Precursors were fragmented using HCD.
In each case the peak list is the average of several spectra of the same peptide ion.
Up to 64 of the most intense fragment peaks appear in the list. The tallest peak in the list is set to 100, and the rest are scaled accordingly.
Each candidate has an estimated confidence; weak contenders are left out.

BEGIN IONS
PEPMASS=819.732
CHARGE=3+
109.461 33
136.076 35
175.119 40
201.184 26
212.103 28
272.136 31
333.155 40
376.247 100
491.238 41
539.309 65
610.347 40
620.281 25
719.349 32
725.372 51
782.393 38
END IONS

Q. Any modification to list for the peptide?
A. Yes, list an iTRAQ 8-plex tag on the N-terminus.

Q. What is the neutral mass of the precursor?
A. Using (m/z − 1.00728) × 3, the mass is 2456.174 Da.

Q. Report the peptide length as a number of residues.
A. 19 residues.

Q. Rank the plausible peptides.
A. (itraq8)-AYADGTQTFFNAFVEAMNR
Certainty: 99%

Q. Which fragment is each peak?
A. [(136.076, "immonium Y"), (175.119, "y1"), (272.136, "y2-NH3"), (333.155, "int FNA"), (376.247, "b1"), (491.238, "y4"), (539.309, "b2"), (610.347, "b3"), (620.281, "y5"), (719.349, "y6"), (725.372, "b4"), (782.393, "b5")]

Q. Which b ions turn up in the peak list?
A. b1, b2, b3, b4 and b5.

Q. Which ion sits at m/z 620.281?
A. At m/z 620.281 the ion is y5, which denotes the last 5 residues (EAMNR), charge 1+.

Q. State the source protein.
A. Peroxidase 33 (PER33, P24101), residues 296 to 314; the same sequence is also encoded elsewhere (other genes: 1).

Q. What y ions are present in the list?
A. y1, y4, y5 and y6.